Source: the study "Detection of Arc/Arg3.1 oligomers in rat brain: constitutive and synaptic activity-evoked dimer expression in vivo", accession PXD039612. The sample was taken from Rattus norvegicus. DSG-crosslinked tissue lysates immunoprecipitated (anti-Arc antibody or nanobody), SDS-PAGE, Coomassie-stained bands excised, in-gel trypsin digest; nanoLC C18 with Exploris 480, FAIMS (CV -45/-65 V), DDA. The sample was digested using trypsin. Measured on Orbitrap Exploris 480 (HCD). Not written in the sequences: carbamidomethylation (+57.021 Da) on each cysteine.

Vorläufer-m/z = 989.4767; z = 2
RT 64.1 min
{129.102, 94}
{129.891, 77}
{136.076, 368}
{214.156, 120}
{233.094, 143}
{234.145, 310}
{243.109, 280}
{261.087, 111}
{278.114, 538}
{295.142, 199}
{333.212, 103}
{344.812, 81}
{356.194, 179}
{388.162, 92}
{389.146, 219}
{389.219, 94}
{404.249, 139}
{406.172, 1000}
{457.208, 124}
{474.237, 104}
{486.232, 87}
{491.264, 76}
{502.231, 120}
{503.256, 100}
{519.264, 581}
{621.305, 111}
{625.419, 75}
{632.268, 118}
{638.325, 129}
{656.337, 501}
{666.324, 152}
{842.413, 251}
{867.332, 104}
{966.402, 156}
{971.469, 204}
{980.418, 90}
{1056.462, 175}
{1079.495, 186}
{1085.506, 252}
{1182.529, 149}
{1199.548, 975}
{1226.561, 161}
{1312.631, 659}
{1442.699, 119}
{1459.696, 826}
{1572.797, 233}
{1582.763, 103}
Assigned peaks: y2 at 234.145, y3 at 333.212, y4 at 404.249, y6 at 656.337, y7 at 842.413, y8 at 971.469, y8++ at 486.232, y9 at 1085.506, y10 at 1199.548, y11 at 1312.631, y13 at 1572.797, b2 at 278.114, b3 at 406.172, b4 at 519.264, b5 at 666.324, b11 at 1459.696, y1-H2O at 129.102, y6-H2O at 638.325, y10-NH3 at 1182.529, b2-NH3 at 261.087, b3-H2O at 388.162, b3-NH3 at 389.146, b4-NH3 at 502.231, a4 at 491.264, int. NQ at 243.109, int. NQL at 356.194, int. QLF at 389.219, Imm-Y at 136.076
Putative IDs:
  YNQLFINNEWHDAVSK (almost certain, 99%)
Modified residues: none
Theoretical neutral mass: 1976.9381 Da
Precursor error: +0.4 ppm
From protein: Aldehyde dehydrogenase X, mitochondrial (Aldh1b1, Q66HF8)
Position in protein: 38-53